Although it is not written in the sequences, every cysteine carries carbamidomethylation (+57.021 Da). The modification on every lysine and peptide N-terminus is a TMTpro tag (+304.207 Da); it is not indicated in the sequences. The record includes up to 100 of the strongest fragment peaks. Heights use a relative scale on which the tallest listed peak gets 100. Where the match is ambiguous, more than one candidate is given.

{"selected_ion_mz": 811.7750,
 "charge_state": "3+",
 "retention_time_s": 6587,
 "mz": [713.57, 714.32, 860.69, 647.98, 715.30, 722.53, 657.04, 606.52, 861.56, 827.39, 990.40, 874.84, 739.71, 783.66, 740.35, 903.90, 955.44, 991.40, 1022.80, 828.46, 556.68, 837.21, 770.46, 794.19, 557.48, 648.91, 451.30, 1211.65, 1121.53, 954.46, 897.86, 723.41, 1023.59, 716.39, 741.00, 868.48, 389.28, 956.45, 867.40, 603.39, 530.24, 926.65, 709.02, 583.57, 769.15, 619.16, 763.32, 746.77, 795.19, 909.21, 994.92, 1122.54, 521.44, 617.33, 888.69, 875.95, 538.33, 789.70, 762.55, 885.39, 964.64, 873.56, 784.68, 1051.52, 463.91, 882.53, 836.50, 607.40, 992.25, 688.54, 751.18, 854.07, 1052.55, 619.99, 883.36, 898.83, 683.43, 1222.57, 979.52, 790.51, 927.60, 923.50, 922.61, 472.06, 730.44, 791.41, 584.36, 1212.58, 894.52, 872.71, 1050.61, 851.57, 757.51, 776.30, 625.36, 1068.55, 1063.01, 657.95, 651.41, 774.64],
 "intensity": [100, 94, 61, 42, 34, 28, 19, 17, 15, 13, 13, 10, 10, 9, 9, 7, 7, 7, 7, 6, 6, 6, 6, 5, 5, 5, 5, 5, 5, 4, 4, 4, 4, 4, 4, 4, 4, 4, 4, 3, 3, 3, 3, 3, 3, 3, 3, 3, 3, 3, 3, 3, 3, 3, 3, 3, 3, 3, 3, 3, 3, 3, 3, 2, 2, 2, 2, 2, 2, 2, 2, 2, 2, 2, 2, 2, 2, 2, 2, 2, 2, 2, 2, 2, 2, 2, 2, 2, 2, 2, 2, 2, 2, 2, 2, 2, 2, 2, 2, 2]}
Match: GIQPLLDAVTMYLPSPEER 0.99
PTMs: only the fixed ones
Elemental formula: C103[13C]7H178N24[15N]2O33S
Cleavages seen: 9 of 18
Protein match: Ribosome-releasing factor 2, mitochondrial (GFM2, Q969S9)
Precursor neutral mass: 2432.303 Da
Fragment ions:
530.24,y4
603.39,b3
606.52,b9++
617.33,y5
647.98,b10-H2O++
657.04,b10++
713.57,b11-H2O++
722.53,b11++
827.39,y7
828.46,y7 13C
860.69,b13++
926.65,b6
927.60,b6 13C
990.40,y8
991.40,y8 13C
1121.53,y9
1122.54,y9 13C
1211.65,b9
1212.58,b9 13C
1222.57,y10

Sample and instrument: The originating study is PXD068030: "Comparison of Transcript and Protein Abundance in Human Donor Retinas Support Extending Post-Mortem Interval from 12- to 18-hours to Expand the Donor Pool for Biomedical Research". Organism: Homo sapiens. Experimental condition: material: retina (macular punch inferior to fovea); mixed in multiplex: post-mortem interval 12 h and 18 h, 7 donors; fraction: high pH fraction 34% acetonitrile. The proteins were cleaved with trypsin. MS instrument: Orbitrap Eclipse | fragmentation: CID. Fragment tolerance: 0.5 m/z.